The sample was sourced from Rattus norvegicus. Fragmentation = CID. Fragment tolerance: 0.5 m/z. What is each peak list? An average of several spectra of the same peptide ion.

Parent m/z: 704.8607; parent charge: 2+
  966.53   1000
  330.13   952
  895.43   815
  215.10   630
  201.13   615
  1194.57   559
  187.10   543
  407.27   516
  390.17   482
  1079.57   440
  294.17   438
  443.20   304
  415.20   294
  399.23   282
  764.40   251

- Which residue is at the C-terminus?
  It is lysine (K).

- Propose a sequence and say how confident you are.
  DVDLAC(+57.02)QTVLFK, probability 0.99

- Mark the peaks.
  187.10 a2
215.10 b2
294.17 y2
330.13 b3
407.27 y3
415.20 a4
443.20 b4
895.43 y7
966.53 y8
1079.57 y9
1194.57 y10

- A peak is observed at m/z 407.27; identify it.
  The peak at m/z 407.27 is the ion y3, which here means the last 3 residues (LFK), charge 1+.